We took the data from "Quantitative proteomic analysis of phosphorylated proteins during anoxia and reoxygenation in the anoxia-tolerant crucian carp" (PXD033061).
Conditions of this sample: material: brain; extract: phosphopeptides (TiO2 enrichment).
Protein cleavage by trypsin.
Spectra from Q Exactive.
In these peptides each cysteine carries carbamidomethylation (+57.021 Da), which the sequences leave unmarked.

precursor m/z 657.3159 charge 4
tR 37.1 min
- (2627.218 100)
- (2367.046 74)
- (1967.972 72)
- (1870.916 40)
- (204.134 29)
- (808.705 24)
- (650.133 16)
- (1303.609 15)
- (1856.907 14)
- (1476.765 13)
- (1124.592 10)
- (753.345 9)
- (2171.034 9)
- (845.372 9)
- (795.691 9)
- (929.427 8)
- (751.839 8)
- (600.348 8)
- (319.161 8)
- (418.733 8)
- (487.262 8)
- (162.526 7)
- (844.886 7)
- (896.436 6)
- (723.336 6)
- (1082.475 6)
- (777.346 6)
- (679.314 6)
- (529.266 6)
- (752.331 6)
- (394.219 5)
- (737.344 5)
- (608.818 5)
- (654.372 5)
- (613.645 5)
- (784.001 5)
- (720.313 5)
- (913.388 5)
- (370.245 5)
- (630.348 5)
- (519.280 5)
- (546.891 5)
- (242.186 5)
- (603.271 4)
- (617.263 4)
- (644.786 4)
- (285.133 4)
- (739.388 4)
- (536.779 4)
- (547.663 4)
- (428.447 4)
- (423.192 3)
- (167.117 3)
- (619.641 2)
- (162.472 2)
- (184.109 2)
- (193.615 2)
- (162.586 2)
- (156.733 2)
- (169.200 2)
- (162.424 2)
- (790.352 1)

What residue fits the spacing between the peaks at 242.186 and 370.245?
Observed difference: 128.059. Matching residue: glutamine (Q). Residue mass: 128.059.

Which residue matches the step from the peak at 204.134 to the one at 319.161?
For a gap of 115.027, the match is aspartate (D), with residue mass 115.027.

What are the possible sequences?
LKQFHFHWGASDDKGSEHTVDGK
Reliability: 99%

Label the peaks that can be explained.
mz,ion
2367.046,y21-H2O
204.134,y2
795.691,y21+++
929.427,y9
751.839,y15++
319.161,y3
844.886,y16++
723.336,y14++
529.266,y10++
654.372,b5
370.245,b3
519.280,y5
242.186,b2

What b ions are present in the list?
b2, b3 and b5.